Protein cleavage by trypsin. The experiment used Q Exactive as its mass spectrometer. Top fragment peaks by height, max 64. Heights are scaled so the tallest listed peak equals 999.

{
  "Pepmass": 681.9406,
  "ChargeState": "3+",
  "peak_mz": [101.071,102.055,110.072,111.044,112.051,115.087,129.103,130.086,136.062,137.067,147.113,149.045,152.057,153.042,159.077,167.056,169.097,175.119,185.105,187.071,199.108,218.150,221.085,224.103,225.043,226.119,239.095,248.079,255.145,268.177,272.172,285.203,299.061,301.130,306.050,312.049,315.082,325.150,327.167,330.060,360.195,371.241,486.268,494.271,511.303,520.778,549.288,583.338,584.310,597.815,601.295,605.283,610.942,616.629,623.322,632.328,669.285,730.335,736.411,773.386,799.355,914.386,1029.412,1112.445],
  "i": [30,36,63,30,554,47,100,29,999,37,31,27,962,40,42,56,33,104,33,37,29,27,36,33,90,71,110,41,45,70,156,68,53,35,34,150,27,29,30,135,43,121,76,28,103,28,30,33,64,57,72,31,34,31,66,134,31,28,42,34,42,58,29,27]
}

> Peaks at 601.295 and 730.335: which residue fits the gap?
The match is glutamate (E): gap 129.040, residue mass 129.043.

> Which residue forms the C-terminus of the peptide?
Residue: arginine (R).

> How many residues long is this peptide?
A total of 16 residues.

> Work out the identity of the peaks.
175.119 -> y1 +R; 272.172 -> y2 +P; 371.241 -> y3 +V; 486.268 -> y4 +D; 601.295 -> y5 +D; 730.335 -> y6 +E; 285.203 -> b2 +KR; 511.303 -> b4 +PE; 736.411 -> b6 +PQ; 255.145 -> y2-NH3; 799.355 -> y7-H3PO4; 914.386 -> y8-H3PO4; 1029.412 -> y9-H3PO4; 268.177 -> b2-NH3; 494.271 -> b4-NH3; 360.195 -> b6-NH3²⁺; 101.071 -> imm Q; 102.055 -> imm E

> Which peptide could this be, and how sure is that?
* KRPEPQT(+79.97)DDS(+79.97)EDDVPR (confident)